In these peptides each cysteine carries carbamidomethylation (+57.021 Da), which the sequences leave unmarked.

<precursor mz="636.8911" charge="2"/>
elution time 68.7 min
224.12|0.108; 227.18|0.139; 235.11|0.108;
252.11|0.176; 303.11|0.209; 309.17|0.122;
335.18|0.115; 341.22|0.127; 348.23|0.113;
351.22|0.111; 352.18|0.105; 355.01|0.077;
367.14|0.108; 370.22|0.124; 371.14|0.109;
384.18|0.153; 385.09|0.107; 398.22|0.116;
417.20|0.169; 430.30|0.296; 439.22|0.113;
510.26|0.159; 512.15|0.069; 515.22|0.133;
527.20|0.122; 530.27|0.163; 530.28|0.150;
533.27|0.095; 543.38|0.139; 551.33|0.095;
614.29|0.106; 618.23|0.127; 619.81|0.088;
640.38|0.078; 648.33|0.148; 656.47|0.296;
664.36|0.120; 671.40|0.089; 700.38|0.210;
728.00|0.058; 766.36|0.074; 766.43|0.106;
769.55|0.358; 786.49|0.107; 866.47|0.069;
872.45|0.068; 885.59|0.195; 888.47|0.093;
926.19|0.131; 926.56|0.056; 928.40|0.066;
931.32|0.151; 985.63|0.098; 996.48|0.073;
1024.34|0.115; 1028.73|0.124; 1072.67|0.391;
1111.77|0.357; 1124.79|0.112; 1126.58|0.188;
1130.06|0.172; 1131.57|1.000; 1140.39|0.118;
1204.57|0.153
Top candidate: SISTDILLGLLK (confident, 99%)
Mods: none; Intensity explained: 16%; Backbone bonds with an ion: 6 of 11; Source protein: Probable pre-mRNA-splicing factor ATP-dependent RNA helicase DEAH9 (At4g18465, F4JRJ6); Position in protein: 176-187; Protein's organism: Arabidopsis thaliana; Measured neutral mass: 1271.768 Da; Stretches of unproven order: S1-I2, T4-D5, G9-K12
Peak labels: {"430.30": "y4", "543.38": "y5", "656.47": "y6", "769.55": "y7", "985.63": "y9", "1072.67": "y10"}

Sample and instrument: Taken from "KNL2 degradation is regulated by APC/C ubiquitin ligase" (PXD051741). The biological material was derived from Arabidopsis thaliana. Experimental condition: extract: IgG bead affinity purification, in-gel tryptic digest. Enzymatic digestion was performed using trypsin. MS used: maXis.